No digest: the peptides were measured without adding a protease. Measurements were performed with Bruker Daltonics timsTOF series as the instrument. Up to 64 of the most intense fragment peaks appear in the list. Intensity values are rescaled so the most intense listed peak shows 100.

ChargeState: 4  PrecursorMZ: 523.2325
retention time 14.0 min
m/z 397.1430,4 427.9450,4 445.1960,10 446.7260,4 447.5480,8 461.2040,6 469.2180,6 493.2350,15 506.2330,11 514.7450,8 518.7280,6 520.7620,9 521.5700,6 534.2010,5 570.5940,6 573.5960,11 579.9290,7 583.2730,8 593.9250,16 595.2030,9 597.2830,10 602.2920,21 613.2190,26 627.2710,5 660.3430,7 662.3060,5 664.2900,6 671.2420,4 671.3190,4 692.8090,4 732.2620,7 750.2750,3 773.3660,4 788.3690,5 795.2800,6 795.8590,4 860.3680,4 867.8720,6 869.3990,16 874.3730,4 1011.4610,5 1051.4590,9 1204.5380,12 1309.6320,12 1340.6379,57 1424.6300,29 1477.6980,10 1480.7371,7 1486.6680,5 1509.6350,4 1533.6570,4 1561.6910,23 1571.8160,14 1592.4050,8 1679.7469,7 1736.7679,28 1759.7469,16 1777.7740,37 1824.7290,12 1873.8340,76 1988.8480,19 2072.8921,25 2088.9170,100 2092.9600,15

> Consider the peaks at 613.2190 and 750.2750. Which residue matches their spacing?
Difference 137.0560, in line with histidine (H) (residue mass 137.0589).

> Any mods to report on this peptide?
No, nothing to report.

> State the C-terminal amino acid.
Phenylalanine, i.e. F.

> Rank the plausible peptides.
TDHGSDHHYRGKRDDFF [99%]

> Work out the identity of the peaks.
- 520.7620: y8++
- 602.2920: y9++ +Y
- 1340.6379: y10+ +H
- 447.5480: y10+++
- 1477.6980: y11+ +H
- 493.2350: y11+++
- 1679.7469: y13+ +SD
- 1736.7679: y14+ +G
- 1873.8340: y15+ +H
- 469.2180: y15++++
- 1988.8480: y16+ +D
- 613.2190: b6+
- 750.2750: b7+ +H
- 1777.7740: b15+
- 662.3060: y10-NH3++
- 860.3680: y14-NH3++
- 595.2030: b6-H2O+
- 732.2620: b7-H2O+
- 1759.7469: b15-H2O+
- 518.7280: p-H2O++++
- 397.1430: int DHGS